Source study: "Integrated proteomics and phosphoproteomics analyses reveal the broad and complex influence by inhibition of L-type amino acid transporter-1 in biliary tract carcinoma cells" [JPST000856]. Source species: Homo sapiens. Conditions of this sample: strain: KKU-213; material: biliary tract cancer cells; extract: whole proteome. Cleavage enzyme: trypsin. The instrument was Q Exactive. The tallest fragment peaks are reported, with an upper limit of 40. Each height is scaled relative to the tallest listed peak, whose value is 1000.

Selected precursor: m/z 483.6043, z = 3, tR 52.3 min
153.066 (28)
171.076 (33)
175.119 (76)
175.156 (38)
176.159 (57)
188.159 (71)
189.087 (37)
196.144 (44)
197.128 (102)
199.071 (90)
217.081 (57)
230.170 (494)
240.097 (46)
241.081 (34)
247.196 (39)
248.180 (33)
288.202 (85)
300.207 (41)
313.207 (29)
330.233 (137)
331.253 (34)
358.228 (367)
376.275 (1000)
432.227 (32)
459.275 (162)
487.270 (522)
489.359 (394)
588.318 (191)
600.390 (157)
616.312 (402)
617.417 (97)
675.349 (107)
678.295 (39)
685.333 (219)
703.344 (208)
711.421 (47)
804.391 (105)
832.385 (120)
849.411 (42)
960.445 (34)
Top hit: [+229.1629]-QEESEQIK[+229.1629]
Reliability: secure, 99%
PTMs: a TMT 6/10/11-plex tag on the N-terminus and a TMT 6/10/11-plex tag on K8
Elemental formula: C56[13C]8H107N13[15N]2O22
Calculated mass: 1447.7924 Da
Error: -0.9 ppm
Bonds covered: 7 of 7
Protein match: Keratin, type II cytoskeletal 7 (KRT7, P08729)
Protein positions: 89-96
Species: Homo sapiens
Observed mass: 1447.791 Da
Residues the ladder does not order: none
Assignments: 376.28 y1 +K[+229.1629]; 489.36 y2 +I; 617.42 y3 +Q; 358.23 b1 +[+229.1629]-Q; 487.27 b2 +E; 616.31 b3 +E; 703.34 b4 +S; 832.39 b5 +E; 960.45 b6 +Q; 600.39 y3-NH3; 685.33 b4-H2O; 330.23 a1; 459.28 a2; 588.32 a3; 675.35 a4; 804.39 a5; 189.09 int(ES-CO); 199.07 int(ES-H2O); 217.08 int(ES); 230.17 intact tag